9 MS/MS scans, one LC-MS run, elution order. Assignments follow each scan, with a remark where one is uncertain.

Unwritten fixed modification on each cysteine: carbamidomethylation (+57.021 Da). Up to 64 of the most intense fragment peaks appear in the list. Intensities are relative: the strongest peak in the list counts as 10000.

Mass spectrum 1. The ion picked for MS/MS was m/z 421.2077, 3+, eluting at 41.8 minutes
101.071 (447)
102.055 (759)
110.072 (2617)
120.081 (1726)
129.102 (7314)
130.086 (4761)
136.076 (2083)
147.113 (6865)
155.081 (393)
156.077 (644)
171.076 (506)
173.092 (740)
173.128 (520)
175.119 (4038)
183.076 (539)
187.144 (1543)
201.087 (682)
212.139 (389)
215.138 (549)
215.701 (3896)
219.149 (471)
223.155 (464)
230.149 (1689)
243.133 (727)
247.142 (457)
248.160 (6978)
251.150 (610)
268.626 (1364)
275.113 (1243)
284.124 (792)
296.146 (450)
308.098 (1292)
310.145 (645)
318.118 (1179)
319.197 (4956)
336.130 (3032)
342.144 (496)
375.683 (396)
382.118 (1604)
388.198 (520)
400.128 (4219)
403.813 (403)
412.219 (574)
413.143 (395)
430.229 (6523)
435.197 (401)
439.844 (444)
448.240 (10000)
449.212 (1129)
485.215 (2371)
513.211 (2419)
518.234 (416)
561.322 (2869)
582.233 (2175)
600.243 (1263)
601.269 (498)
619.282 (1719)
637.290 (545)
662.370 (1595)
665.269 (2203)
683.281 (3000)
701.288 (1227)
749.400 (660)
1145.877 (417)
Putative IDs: not identified

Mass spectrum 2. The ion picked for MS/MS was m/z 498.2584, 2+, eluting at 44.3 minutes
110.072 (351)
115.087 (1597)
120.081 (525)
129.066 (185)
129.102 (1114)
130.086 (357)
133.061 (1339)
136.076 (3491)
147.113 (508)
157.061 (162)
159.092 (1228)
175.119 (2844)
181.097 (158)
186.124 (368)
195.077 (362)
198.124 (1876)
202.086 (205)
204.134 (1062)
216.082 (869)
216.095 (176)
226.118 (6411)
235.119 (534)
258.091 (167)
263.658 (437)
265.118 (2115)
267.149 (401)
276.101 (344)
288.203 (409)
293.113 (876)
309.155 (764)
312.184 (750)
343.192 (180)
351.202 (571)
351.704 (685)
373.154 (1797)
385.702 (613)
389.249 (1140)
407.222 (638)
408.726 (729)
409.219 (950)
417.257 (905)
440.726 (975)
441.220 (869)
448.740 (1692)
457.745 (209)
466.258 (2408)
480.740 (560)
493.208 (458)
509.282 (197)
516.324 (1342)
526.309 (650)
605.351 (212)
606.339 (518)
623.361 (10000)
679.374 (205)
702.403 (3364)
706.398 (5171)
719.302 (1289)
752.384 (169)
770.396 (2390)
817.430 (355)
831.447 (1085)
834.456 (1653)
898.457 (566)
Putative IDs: {"PQM[Oxidation]PHTLR": "99%"}
Error: +0.4 ppm
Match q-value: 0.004
Peak annotations: 175.12 = y1 | 288.20 = y2 | 389.25 = y3 | 526.31 = y4 | 263.66 = y4^2 | 623.36 = y5 | 312.18 = y5^2 | 770.40 = y6 | 385.70 = y6^2 | 898.46 = y7 | 226.12 = b2 | 373.15 = b3 | 509.28 = y4-NH3 | 605.35 = y5-H2O | 606.34 = y5-NH3 | 706.40 = y6-CH4SO | 752.38 = y6-H2O | 834.46 = y7-CH4SO | 440.73 = y7-H2O^2 | 441.22 = y7-NH3^2 | 309.16 = b3-CH4SO | 198.12 = a2 | 466.26 = parent-CH4SO^2 | 235.12 = PH internal | 276.10 = QM[Oxidation] internal | 110.07 = imm(H)

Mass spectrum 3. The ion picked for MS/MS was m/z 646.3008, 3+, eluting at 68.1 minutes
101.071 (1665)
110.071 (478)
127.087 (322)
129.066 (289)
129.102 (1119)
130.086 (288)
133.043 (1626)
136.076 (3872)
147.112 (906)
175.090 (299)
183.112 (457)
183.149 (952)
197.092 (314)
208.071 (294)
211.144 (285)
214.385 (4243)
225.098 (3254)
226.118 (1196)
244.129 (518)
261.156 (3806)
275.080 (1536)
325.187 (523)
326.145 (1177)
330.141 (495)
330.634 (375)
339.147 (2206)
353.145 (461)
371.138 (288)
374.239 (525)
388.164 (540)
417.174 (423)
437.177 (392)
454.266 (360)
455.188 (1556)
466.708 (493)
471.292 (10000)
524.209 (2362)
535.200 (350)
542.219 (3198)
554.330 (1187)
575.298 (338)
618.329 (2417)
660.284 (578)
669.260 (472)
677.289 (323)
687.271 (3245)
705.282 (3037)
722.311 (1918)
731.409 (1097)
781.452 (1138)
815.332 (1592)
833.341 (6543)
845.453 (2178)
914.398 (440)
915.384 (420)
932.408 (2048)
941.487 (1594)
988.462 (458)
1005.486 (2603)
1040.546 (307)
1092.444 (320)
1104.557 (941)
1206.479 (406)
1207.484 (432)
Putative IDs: {"SHTEEYQVCSLMPINK as its M+1 isotope": "65%", "SHTEEYQ[Deamidated]VCSLMPINK": "20%"}
Either deamidation, or the instrument picked a heavier isotope.
Peak annotations (top candidate): 147.11 = y1 | 261.16 = y2 | 374.24 = y3 | 471.29 = y4 | 225.10 = b2 | 326.15 = b3 | 455.19 = b4 | 129.10 = y1-H2O | 130.09 = y1-NH3 | 244.13 = y2-NH3 | 454.27 = y4-NH3 | 437.18 = b4-H2O | 325.19 = PIN internal | 388.16 = QVC internal | 101.07 = imm(Q) | 110.07 = imm(H) | 133.04 = imm(C(cam)) | 136.08 = imm(Y)

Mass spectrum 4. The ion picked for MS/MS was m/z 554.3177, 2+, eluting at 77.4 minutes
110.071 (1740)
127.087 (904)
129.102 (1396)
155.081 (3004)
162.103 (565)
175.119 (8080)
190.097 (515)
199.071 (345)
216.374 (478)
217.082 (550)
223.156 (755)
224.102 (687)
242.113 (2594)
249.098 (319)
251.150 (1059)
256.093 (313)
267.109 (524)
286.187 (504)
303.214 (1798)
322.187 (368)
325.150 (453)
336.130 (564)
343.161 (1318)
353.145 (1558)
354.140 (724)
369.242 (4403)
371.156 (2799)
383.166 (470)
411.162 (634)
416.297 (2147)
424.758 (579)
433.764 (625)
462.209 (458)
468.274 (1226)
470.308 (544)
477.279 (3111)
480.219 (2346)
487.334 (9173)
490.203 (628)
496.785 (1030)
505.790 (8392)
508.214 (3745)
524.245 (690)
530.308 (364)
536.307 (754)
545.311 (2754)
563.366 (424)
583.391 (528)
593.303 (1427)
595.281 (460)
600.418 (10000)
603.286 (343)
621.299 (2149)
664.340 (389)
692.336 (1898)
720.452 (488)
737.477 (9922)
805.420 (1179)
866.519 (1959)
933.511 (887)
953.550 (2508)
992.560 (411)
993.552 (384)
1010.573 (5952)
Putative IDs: {"PGSEHLALKR": "99%"}
Error: +1.1 ppm
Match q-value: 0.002
Peak annotations: 175.12 = y1 | 303.21 = y2 | 416.30 = y3 | 487.33 = y4 | 600.42 = y5 | 737.48 = y6 | 369.24 = y6^2 | 866.52 = y7 | 433.76 = y7^2 | 953.55 = y8 | 477.28 = y8^2 | 1010.57 = y9 | 505.79 = y9^2 | 155.08 = b2 | 242.11 = b3 | 371.16 = b4 | 508.21 = b5 | 621.30 = b6 | 692.34 = b7 | 805.42 = b8 | 933.51 = b9 | 286.19 = y2-NH3 | 470.31 = y4-NH3 | 583.39 = y5-NH3 | 720.45 = y6-NH3 | 424.76 = y7-H2O^2 | 468.27 = y8-H2O^2 | 992.56 = y9-H2O | 993.55 = y9-NH3 | 496.79 = y9-H2O^2 | 224.10 = b3-H2O | 353.15 = b4-H2O | 490.20 = b5-H2O | 603.29 = b6-H2O | 127.09 = a2 | 343.16 = a4 | 480.22 = a5 | 593.30 = a6 | 664.34 = a7 | 545.31 = parent-H2O^2 | 199.07 = SE-H2O internal | 217.08 = SE internal | 223.16 = HL-CO internal | 249.10 = EH-H2O internal | 251.15 = HL internal | 267.11 = EH internal | 322.19 = HLA internal | 336.13 = SEH-H2O internal | 354.14 = SEH internal | 411.16 = GSEH internal | 110.07 = imm(H)

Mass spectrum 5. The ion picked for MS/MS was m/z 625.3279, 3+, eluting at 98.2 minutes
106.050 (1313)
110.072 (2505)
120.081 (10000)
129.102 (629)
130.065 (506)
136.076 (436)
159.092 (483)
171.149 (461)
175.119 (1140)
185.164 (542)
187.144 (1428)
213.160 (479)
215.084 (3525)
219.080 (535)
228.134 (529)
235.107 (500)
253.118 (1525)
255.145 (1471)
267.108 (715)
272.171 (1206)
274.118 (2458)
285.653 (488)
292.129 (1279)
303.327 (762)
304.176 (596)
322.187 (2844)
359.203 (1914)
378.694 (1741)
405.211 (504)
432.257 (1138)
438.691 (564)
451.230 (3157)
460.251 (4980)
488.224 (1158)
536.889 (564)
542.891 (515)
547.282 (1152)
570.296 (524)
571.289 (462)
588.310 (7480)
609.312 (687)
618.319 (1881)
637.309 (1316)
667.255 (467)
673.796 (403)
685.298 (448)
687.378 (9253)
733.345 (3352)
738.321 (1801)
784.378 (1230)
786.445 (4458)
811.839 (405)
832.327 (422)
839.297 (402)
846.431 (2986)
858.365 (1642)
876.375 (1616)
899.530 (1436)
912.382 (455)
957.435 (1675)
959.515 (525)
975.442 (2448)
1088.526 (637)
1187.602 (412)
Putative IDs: {"TLAM[Oxidation]QED[Methyl]GVLVVQTSPR": "60%", "TLAM[Oxidation]QE[Methyl]DGVLVVQTSPR": "25%"}
The peaks do not settle the modification site.
Peak annotations (top candidate): 175.12 = y1 | 272.17 = y2 | 359.20 = y3 | 460.25 = y4 | 588.31 = y5 | 687.38 = y6 | 786.45 = y7 | 899.53 = y8 | 876.38 = b8 | 975.44 = b9 | 1088.53 = b10 | 1187.60 = b11 | 255.15 = y2-NH3 | 570.30 = y5-H2O | 571.29 = y5-NH3 | 285.65 = y5-H2O^2 | 858.37 = b8-H2O | 957.44 = b9-H2O | 187.14 = a2 | 185.16 = VL-CO internal | 213.16 = VL internal | 219.08 = AM[Oxidation] internal | 228.13 = VQ internal

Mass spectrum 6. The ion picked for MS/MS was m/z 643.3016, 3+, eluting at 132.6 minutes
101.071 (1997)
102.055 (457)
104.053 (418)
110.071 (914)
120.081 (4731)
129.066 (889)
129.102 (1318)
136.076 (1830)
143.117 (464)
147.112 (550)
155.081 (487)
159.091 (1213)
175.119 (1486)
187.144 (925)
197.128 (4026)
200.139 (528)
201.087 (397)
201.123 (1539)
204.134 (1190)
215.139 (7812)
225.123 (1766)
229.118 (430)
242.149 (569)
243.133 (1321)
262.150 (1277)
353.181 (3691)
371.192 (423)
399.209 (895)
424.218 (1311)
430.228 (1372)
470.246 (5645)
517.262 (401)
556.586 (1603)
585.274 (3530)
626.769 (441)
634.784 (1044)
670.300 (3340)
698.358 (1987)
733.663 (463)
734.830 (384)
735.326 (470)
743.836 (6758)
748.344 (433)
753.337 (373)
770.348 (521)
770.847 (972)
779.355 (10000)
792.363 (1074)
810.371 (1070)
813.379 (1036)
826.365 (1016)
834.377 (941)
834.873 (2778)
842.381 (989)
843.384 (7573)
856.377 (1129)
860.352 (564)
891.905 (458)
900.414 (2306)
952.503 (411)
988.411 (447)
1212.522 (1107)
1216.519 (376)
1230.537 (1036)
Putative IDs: none found

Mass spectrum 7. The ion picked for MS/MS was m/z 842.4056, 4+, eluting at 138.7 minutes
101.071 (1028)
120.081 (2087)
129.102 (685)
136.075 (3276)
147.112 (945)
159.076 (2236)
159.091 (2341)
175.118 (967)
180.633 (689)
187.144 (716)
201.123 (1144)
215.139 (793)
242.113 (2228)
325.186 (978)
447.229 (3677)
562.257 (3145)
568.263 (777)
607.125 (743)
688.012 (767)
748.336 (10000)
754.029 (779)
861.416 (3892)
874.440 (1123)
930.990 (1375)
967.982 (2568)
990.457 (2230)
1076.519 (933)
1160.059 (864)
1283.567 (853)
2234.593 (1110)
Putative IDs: {"DAPVQKSNFM[Oxidation]SYLIHSVWQQEIWDSNAR as its M+1 isotope": "70%", "DAPVQKSNFMSYLIHSVW[Oxidation]QQEIWDSNAR as its M+1 isotope": "5%", "DAPVQKSN[Deamidated]FM[Oxidation]SYLIHSVWQQEIWDSNAR": "5%"}
Peak annotations (top candidate): 175.12 = y1 | 447.23 = y4 | 562.26 = y5 | 748.34 = y6 | 861.42 = y7 | 990.46 = y8 | 159.08 = a2 | 325.19 = PVQ internal | 101.07 = imm(Q) | 120.08 = imm(F) | 136.08 = imm(Y) | 159.09 = imm(W)

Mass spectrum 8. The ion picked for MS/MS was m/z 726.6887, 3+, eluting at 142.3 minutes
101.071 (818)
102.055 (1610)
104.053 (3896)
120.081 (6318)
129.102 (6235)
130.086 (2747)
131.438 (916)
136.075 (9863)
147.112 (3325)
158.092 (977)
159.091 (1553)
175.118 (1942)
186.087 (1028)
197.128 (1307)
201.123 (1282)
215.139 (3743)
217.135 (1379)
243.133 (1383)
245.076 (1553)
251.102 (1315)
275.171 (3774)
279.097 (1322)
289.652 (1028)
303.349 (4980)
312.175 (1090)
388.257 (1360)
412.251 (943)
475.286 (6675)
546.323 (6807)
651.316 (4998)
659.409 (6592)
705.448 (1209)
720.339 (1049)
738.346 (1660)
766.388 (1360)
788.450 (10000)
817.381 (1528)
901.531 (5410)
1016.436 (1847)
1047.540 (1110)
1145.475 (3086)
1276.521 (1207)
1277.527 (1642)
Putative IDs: {"KM[Oxidation]DFISYDEMLELASLGAK as its M+1 isotope": "99%"}
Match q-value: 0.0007
Peak annotations: 147.11 = y1 | 275.17 = y3 | 388.26 = y4 | 475.29 = y5 | 546.32 = y6 | 659.41 = y7 | 788.45 = y8 | 901.53 = y9 | 651.32 = b5 | 738.35 = b6 | 1016.44 = b8 | 1145.48 = b9 | 1276.52 = b10 | 129.10 = y1-H2O | 130.09 = y1-NH3 | 201.12 = y2-NH3 | 215.14 = LE-CO internal | 243.13 = LE internal | 245.08 = DE internal | 251.10 = SY internal | 279.10 = YD internal | 102.06 = imm(E) | 104.05 = imm(M) | 120.08 = imm(F) | 136.08 = imm(Y) | 1277.53 = b10 13C

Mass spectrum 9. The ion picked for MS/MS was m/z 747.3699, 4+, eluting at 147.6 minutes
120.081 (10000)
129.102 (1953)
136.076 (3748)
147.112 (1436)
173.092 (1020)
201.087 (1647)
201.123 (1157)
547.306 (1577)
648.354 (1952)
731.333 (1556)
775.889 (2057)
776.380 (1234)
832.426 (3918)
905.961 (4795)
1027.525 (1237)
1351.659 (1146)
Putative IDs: {"FGNPSEVAEATAFLLSDHSSYITGETLK as its M+2 isotope": "90%"}
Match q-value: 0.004
Peak annotations: 147.11 = y1 | 547.31 = y5 | 648.35 = y6 | 775.89 = y14^2 | 832.43 = y15^2 | 905.96 = y16^2 | 1027.53 = y19^2 | 731.33 = b7 | 129.10 = y1-H2O | 173.09 = AT internal | 201.09 = AE internal | 201.12 = LS internal | 120.08 = imm(F) | 136.08 = imm(Y)

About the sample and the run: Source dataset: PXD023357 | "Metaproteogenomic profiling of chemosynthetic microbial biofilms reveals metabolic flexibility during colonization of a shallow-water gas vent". Proteins extracted in Laemmli buffer with DTT, sonication, 95 °C, then urea; SDS-PAGE in-gel tryptic digest; label-free nanoLC-MS/MS on C18 with Q Exactive HF, data-dependent top-20 HCD; X!Tandem search against metagenomes. Experimental condition: organism: microbial mat metagenome (Epsilon- and Gammaproteobacteria); material: filamentous microbial biofilm; setting: shallow-water marine gas vent, about 3 m depth; extract: total protein, Laemmli buffer and urea, in-gel trypsin digest; method: label-free nanoLC-MS/MS, C18, Q Exactive HF, data-dependent acquisition. Protease used: trypsin.